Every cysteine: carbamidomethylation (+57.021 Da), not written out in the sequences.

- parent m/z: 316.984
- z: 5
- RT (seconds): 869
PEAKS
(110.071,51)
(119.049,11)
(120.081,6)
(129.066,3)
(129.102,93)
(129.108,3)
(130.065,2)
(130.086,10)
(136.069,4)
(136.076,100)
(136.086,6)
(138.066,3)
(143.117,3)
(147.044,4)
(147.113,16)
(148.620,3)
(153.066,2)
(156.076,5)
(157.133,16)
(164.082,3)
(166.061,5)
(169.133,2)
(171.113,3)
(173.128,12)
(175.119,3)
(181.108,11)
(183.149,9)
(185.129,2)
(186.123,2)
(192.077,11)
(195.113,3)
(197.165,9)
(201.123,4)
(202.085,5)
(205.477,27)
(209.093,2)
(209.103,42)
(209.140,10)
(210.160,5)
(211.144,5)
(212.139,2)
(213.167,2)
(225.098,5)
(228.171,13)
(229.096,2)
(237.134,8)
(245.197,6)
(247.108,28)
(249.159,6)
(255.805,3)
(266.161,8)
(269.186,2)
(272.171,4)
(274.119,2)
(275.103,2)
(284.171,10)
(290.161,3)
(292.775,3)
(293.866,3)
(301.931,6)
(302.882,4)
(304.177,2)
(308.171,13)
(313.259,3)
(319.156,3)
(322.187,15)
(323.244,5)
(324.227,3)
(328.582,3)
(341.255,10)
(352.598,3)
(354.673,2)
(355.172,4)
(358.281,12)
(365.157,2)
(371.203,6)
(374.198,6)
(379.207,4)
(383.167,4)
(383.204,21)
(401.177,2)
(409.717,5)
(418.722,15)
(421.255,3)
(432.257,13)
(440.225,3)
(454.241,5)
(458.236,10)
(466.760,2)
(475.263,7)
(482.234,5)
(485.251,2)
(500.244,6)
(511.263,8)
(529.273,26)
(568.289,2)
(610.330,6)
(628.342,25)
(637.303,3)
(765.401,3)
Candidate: KVIQYLAHVASSHK - 99%
Modified residues: none | Molecular formula: C72H117N21O19 | Calculated mass: 1579.8835 Da | Order not shown by the fragments: K1-V2, Q4-Y5
Peak labels:
y1 +K 147.113
y2 +H 284.171
y3 +S 371.203
y4 +S 458.236
y5 +A 529.273
y6 +V 628.342
y7 +H 765.401
y7 2+ 383.204
y7 3+ 255.805
y8 2+ +A 418.722
y9 2+ +L 475.263
b2 +KV 228.171
b3 +I 341.255
y1-H2O 129.102
y1-NH3 130.086
y2-H2O 266.161
y4-H2O 440.225
y5-H2O 511.263
y6-H2O 610.330
y7-H2O 2+ 374.198
y8-H2O 2+ 409.717
b2-H2O 210.160
b2-NH3 211.144
b3-H2O 323.244
b3-NH3 324.227
a3 313.259
VA-CO internal 143.117
LA-CO internal 157.133
VA internal 171.113
AH-CO internal 181.108
LA internal 185.129
AH internal 209.103
HV-CO internal 209.140
SH internal 225.098
HV internal 237.134
AHV internal 308.171
LAH internal 322.187
AHVA internal 379.207
ASSH internal 383.167
LAHV internal 421.255
YLAH internal 485.251
H immonium 110.071
Y immonium 136.076

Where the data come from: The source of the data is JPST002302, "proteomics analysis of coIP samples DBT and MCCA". Species: Mus musculus. Digestion was done with trypsin. Precursors were fragmented using HCD; instrument: Q Exactive.